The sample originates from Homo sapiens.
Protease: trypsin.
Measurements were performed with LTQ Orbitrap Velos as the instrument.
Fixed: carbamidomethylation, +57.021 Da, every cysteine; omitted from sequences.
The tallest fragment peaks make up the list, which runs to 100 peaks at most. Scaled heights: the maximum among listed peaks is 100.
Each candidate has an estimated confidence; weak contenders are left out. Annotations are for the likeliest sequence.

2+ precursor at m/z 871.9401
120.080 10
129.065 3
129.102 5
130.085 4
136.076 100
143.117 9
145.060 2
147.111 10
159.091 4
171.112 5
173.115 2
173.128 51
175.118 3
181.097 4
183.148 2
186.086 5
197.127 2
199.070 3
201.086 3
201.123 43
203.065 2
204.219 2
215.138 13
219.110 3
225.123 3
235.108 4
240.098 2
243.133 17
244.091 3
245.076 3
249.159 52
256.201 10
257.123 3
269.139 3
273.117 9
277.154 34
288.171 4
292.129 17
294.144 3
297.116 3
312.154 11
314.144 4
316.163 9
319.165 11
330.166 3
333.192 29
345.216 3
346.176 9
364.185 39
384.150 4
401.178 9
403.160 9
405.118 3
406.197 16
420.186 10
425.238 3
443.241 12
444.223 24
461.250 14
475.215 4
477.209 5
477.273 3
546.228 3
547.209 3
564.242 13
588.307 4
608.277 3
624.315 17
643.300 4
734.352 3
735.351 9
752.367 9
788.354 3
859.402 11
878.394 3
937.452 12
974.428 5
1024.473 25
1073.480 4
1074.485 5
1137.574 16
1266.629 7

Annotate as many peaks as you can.
147.111,y1 +K
333.192,y2 +W
461.250,y3 +Q
624.315,y4 +Y
752.367,y5 +Q
937.452,y7 +GQ
1024.473,y8 +S
1137.574,y9 +L
1266.629,y10 +E
201.123,b2 +SI
364.185,b3 +Y
477.273,b4 +L
129.102,y1-H2O
130.085,y1-NH3
316.163,y2-NH3
443.241,y3-H2O
444.223,y3-NH3
735.351,y5-NH3
346.176,b3-H2O
588.307,b5-H2O
173.128,a2
145.060,internal SG
186.086,internal GQ
215.138,internal LE-CO
225.123,internal LE-H2O
243.133,internal LE
249.159,internal IY-CO
257.123,internal QQ
273.117,internal SGQ
277.154,internal IY
292.129,internal QY
312.154,internal ELS-H2O
314.144,internal GQQ
330.166,internal ELS
401.178,internal SGQQ
406.197,internal YLE
420.186,internal QQY
477.209,internal GQQY
136.076,immonium Y
159.091,immonium W

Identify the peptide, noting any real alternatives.
SIYLELSGQQYQWK (99%)

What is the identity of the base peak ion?
Ion immonium Y is the peak at m/z 136.076: the immonium ion of tyrosine.